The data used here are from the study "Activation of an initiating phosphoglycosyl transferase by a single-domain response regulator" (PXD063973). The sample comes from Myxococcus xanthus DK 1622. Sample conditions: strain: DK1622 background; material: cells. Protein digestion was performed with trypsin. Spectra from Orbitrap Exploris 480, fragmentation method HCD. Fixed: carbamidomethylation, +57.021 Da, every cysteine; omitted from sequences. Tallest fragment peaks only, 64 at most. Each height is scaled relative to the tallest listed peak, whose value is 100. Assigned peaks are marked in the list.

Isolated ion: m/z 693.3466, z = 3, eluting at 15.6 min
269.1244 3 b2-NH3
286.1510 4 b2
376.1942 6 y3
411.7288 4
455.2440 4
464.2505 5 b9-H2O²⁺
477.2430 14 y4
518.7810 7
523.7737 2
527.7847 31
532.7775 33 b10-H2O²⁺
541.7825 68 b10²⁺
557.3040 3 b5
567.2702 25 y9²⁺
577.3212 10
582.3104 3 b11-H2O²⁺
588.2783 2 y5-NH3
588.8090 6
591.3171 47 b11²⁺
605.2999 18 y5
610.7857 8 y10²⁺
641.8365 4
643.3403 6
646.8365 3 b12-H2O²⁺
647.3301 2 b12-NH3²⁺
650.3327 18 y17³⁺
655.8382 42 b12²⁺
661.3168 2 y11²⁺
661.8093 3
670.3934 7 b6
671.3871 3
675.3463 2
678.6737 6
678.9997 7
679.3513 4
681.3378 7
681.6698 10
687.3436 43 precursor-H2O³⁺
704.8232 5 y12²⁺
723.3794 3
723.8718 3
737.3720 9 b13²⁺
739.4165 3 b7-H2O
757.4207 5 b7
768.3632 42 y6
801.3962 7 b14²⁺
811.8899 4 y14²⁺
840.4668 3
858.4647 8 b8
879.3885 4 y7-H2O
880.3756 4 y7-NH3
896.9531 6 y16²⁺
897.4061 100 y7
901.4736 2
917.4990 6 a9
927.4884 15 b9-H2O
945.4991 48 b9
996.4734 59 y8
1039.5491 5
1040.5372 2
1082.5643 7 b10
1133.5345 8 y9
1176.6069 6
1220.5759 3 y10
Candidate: ERGITISTSHVEYQTSNR
Confidence: 0.99
Could also be: none
Chemical formula: C86H140N28O32 | Monoisotopic mass: 2077.0188 Da | Intensity explained: 83% | Bonds covered: 14 of 17